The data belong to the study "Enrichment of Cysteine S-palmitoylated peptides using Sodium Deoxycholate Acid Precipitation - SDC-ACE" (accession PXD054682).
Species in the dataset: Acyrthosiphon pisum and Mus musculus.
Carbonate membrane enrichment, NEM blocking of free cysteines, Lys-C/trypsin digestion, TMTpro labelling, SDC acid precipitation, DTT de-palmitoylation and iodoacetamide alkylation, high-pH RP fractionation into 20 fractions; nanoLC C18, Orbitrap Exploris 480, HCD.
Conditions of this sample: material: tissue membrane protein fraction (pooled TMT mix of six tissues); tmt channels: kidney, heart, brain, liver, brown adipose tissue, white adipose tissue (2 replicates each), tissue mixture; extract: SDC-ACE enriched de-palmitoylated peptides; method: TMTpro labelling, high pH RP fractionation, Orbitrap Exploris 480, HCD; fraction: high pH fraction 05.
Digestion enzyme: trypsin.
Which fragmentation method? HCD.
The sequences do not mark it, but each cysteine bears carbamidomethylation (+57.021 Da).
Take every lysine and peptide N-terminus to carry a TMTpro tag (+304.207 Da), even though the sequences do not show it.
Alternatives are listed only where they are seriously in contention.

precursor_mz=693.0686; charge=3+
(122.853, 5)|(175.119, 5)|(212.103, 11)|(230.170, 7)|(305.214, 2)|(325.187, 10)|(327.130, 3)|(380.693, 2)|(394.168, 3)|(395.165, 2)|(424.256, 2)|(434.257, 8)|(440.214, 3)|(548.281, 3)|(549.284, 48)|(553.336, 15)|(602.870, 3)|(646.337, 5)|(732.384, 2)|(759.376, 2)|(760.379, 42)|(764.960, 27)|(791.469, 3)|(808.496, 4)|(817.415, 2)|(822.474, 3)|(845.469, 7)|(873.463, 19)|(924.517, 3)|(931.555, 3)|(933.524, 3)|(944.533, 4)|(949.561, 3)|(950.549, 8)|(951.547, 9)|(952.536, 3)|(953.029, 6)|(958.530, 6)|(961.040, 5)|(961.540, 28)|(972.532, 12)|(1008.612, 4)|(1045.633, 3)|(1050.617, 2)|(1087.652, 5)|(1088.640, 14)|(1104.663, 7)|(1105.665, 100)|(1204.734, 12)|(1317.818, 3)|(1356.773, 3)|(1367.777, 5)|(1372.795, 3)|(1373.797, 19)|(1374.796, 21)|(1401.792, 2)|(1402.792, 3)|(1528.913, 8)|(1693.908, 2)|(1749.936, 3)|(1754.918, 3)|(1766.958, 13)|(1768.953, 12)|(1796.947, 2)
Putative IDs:
* EDPNLVPSISNKR, 99%
Precursor mass error: +0.7 ppm | Intensity explained: 65% | Order taken from the database: S8-I9, S10-K12
Fragment assignments:
175.12,y1
212.10,internal PN
305.21,cleaved tag
325.19,internal PNL
327.13,internal DPN
424.26,internal PNLV
434.26,b1
440.21,internal DPNL
549.28,b2
553.34,y7++
602.87,y8++
646.34,b3
732.38,a4
760.38,b4
764.96,y11++
791.47,y4-NH3
808.50,y4
822.47,y12++
845.47,a5
873.46,b5
931.56,internal PSISNK
944.53,a6
972.53,b6
1008.61,y6
1087.65,y7-H2O
1088.64,y7-NH3
1105.67,y7
1204.73,y8
1317.82,y9
1528.91,y11